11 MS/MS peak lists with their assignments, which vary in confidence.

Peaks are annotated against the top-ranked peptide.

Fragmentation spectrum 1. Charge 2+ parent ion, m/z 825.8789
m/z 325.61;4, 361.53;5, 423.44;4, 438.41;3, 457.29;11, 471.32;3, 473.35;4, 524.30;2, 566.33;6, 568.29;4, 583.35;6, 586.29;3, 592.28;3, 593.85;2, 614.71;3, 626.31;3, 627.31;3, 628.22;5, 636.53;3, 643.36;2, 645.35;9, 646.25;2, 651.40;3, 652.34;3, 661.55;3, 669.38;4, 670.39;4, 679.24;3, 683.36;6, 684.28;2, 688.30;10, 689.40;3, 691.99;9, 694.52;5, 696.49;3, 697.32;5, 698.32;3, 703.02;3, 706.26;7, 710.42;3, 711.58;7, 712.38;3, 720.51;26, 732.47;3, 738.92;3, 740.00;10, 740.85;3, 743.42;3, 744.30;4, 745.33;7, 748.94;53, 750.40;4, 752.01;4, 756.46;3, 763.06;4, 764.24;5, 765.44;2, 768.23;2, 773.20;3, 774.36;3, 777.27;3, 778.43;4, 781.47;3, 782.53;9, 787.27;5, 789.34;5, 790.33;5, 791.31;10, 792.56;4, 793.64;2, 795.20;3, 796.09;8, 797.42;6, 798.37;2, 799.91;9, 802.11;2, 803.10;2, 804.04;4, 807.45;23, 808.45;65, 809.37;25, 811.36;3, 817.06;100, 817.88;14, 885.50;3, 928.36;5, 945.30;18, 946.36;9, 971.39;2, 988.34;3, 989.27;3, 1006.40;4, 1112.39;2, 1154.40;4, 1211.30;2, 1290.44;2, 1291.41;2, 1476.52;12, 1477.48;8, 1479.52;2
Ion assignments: 627.31: y5-H2O | 628.22: y5-NH3 | 645.35: y5 | 646.25: y5 iso1 | 688.30: b9-H2O | 689.40: b9-H2O iso1 | 691.99: y13++ | 706.26: b9 | 720.51: y14++ | 740.00: y15-H2O++ | 745.33: b10-H2O | 748.94: y15++ | 774.36: y6 | 817.06: precursor-H2O++ | 928.36: y8-NH3 | 945.30: y8 | 946.36: y8 iso1 | 988.34: b12-H2O | 1006.40: b12 | 1154.40: y10-NH3 | 1290.44: b14 | 1291.41: b14 iso1 | 1476.52: b16 | 1477.48: b16 iso1
Candidate: GPGGPGGPEGNEQRGER
Chance of being right: 0.99
From protein: RRM domain-containing protein (BEMITA_LOCUS9693, A0A9P0AGH0)

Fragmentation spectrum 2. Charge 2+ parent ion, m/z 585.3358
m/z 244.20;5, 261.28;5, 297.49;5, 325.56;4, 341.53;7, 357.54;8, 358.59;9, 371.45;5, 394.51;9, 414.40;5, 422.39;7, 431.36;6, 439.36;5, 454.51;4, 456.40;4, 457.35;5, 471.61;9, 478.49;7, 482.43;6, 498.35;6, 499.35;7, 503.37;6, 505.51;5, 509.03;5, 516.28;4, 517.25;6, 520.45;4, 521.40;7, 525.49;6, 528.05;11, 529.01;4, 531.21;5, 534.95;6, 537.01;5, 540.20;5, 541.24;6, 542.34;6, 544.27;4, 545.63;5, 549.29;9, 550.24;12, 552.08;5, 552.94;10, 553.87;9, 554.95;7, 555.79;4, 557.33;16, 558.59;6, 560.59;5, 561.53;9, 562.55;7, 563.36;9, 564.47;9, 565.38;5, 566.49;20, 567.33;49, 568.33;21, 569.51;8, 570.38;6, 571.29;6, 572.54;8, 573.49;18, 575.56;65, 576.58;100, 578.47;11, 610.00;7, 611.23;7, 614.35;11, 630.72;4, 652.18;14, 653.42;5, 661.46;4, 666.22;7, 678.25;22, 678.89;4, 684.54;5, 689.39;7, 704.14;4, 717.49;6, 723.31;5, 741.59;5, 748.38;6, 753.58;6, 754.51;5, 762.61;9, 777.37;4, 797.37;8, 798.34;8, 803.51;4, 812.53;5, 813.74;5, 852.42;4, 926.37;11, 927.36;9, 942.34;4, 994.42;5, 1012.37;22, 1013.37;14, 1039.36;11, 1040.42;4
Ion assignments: -
Candidate: unidentified

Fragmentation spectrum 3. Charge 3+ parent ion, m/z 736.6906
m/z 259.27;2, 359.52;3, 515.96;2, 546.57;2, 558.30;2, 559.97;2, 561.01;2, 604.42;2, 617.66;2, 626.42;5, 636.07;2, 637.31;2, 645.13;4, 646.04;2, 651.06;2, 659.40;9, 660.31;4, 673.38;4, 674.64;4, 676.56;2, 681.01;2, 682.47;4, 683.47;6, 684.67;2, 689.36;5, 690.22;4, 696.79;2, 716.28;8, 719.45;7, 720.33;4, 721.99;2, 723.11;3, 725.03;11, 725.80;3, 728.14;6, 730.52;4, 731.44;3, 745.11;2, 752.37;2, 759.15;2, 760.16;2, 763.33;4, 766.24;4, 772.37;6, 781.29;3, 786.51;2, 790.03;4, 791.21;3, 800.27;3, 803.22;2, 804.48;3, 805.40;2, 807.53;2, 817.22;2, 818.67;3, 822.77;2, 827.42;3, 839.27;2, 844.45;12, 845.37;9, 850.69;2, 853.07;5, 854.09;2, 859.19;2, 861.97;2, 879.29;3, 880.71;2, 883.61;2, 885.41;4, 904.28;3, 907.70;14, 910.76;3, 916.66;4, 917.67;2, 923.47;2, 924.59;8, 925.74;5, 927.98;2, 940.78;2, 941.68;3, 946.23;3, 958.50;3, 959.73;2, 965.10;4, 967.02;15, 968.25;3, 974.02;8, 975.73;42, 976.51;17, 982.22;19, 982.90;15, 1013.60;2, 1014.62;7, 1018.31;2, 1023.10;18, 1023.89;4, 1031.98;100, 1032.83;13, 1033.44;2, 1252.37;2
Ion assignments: 673.38: y5 | 689.36: b7 | 730.52: y6 | 803.22: b8 | 844.45: y7 | 975.73: y17++ | 982.22: b18++
Candidate: NGSPGYINLC[+45.9877]DALNGWQLVK
Chance of being right: 0.85
Close rivals: something unlisted (0.15)
From protein: Bifunctional purine biosynthesis protein ATIC (BEMITA_LOCUS14135, A0A9P0APQ9)

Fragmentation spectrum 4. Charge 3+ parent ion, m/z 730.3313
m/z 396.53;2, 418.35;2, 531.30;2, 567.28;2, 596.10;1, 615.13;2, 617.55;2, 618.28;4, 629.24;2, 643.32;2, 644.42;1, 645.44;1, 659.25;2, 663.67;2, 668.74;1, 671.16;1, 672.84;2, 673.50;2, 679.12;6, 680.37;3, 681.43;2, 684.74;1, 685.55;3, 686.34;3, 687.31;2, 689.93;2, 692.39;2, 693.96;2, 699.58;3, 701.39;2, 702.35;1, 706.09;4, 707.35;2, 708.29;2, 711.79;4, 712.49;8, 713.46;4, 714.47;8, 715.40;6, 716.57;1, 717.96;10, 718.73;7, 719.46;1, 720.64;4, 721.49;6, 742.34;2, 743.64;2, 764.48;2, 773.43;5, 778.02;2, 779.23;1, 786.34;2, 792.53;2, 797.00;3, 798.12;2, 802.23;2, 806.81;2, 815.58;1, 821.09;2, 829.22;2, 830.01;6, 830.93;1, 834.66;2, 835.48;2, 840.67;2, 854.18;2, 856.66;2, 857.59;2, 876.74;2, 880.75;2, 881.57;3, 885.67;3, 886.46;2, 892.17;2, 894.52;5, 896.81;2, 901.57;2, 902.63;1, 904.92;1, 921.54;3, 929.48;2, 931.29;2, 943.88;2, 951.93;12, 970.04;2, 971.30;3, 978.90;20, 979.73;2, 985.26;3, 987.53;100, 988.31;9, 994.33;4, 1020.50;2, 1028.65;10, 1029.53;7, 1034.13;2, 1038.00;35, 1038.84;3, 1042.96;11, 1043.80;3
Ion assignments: -
Candidate: no reliable match

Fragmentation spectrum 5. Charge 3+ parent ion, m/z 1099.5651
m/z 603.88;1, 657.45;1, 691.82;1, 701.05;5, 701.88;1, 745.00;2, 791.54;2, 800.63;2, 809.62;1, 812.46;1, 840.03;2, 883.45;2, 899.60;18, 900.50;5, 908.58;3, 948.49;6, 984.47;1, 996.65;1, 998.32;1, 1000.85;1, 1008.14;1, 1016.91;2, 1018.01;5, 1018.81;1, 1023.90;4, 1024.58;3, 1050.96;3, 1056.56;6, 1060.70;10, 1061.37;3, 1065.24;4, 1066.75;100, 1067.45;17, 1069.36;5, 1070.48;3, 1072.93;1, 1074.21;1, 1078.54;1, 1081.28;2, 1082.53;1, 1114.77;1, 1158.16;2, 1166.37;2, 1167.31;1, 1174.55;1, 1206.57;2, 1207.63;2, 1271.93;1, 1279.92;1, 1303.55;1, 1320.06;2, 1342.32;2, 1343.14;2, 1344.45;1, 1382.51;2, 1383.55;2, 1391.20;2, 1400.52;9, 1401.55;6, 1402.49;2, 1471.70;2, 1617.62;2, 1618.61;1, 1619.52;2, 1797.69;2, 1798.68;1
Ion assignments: -
Candidate: no peptide assigned

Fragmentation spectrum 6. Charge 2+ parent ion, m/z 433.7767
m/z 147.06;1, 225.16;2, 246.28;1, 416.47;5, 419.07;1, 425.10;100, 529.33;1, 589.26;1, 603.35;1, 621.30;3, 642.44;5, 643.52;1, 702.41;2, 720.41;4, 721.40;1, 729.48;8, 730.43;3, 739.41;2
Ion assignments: 147.06: y1 | 425.10: precursor-H2O++ | 603.35: b5-H2O | 621.30: b5 | 702.41: b6-H2O | 720.41: b6 | 721.40: b6 iso1 | 729.48: y6 | 730.43: y6 iso1
Candidate: HLEKLVK
Chance of being right: 0.30
Close rivals: HKEIIVK (0.30); something unlisted (0.40)
More than one sequence is compatible with the scan.

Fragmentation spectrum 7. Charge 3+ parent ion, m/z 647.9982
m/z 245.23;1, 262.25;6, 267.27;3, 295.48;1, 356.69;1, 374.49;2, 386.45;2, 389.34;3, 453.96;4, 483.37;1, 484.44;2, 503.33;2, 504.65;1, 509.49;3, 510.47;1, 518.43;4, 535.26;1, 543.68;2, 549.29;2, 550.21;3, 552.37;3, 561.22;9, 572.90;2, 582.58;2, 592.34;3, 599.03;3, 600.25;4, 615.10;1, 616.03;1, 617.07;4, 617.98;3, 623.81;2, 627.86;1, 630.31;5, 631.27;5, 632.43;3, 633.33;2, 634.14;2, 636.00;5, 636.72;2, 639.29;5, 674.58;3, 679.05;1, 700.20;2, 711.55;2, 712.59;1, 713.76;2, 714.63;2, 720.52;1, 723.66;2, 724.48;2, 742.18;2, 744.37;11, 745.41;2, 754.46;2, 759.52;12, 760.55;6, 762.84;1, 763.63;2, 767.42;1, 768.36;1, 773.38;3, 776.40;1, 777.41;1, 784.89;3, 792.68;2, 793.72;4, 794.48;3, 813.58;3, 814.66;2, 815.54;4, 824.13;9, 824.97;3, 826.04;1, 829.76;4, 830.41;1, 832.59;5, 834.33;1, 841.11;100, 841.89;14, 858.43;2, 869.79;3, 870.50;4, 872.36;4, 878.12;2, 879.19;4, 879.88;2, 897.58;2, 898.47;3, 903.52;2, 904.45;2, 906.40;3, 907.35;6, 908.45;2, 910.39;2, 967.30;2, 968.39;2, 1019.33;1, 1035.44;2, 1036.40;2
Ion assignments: 262.25: b2 | 503.33: y5 | 561.22: y15+++ | 759.52: y7 | 760.55: y7 iso1 | 792.68: y14++ | 841.11: y15++
Candidate: FNPNLHEALFQQEVAGK
Chance of being right: 0.98
From protein: GrpE protein homolog (BEMITA_LOCUS3021, A0A9P0A0D4)

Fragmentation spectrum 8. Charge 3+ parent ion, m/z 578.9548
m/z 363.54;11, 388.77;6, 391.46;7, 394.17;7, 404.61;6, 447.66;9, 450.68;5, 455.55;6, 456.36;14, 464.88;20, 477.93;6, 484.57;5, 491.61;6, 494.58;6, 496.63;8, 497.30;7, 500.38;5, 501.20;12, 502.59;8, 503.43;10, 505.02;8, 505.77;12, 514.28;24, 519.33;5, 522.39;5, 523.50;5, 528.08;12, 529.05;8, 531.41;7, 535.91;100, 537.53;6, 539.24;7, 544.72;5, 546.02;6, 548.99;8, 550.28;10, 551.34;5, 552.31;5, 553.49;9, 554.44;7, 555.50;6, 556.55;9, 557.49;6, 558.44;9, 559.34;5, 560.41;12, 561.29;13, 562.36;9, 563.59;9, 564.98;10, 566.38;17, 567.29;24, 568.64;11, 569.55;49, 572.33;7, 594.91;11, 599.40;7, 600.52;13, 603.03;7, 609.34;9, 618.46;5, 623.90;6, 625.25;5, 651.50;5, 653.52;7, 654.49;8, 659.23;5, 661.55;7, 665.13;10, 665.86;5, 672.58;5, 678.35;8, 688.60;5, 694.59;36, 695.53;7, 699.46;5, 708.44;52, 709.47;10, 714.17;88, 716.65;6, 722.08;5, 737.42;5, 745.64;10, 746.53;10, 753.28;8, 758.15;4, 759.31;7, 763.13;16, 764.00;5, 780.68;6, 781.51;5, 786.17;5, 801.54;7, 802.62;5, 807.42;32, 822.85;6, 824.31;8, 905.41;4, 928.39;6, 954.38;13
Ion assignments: 464.88: b8++ | 514.28: b9++ | 539.24: b5 | 563.59: b10++ | 609.34: y5 | 708.44: y6 | 709.47: y6 iso1 | 807.42: y7 | 928.39: b8 | 954.38: y8
Candidate: ASHENNQFVVDYIAK
Chance of being right: 0.65
Close rivals: something unlisted (0.35)

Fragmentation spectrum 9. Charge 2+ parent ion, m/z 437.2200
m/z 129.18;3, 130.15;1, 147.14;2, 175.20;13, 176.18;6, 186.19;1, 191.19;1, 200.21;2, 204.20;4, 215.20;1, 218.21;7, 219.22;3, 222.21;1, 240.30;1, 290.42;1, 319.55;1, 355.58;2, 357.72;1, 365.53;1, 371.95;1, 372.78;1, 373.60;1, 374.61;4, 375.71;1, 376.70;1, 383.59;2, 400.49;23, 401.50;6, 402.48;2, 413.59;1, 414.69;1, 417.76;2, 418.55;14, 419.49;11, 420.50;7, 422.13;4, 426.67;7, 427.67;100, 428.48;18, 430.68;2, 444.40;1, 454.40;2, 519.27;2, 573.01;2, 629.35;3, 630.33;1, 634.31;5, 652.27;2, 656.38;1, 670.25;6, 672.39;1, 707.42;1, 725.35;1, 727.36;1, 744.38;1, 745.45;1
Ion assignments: 129.18: y1-H2O | 147.14: y1 | 204.20: y2 | 454.40: b4 | 634.31: y6 | 670.25: b6
Candidate: [-17.0265]-QKDVTDGK
Chance of being right: 0.90
From protein: Small ribosomal subunit protein uS13 (BEMITA_LOCUS12662, A0A9P0AJF9)

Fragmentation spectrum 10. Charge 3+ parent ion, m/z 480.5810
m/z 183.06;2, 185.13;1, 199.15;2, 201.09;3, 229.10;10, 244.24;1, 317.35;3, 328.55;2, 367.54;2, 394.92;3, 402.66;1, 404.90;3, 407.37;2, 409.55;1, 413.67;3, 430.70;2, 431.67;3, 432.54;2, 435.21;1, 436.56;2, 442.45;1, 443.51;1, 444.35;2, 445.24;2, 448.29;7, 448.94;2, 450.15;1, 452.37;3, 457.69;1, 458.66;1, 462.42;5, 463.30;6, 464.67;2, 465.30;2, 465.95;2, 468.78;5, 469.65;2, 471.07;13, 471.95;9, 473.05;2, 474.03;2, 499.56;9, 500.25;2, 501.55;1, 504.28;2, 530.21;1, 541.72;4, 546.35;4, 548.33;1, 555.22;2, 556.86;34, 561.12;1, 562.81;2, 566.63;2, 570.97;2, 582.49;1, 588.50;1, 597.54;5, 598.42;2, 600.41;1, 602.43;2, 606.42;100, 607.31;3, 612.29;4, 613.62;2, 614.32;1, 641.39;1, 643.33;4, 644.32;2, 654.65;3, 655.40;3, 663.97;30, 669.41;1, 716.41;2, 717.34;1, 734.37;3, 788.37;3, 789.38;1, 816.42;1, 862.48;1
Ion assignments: -
Candidate: not identified

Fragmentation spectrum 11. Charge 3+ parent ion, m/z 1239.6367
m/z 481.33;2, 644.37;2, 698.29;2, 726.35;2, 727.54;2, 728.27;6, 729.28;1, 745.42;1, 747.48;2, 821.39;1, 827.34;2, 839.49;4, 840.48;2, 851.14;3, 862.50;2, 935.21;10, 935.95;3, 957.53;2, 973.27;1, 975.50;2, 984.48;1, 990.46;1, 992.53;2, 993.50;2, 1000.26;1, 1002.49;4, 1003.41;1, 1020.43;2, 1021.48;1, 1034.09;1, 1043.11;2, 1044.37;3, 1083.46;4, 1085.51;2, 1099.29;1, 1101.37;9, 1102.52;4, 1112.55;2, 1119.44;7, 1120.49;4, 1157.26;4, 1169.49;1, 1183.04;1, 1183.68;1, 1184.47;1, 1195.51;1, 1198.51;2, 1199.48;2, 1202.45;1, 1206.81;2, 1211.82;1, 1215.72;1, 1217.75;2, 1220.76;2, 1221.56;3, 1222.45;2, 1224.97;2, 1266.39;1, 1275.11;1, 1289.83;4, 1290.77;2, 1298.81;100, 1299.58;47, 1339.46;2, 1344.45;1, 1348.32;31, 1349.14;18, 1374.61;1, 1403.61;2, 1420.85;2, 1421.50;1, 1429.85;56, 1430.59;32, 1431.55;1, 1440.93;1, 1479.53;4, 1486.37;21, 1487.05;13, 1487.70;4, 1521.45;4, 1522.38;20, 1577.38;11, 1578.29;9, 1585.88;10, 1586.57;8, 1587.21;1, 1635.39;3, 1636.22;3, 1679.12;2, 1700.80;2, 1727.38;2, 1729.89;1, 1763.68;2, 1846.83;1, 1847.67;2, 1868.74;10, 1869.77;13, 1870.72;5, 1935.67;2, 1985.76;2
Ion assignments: -
Candidate: no reliable match

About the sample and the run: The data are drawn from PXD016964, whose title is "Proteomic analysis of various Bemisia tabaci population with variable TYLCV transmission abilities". The biological source of the sample is Bemisia tabaci. Sample conditions: material: whole adult insects; medium: cotton seedlings. The peptides result from digestion with trypsin. Spectrometer: LTQ Orbitrap Velos. Fragment tolerance: 0.5 m/z.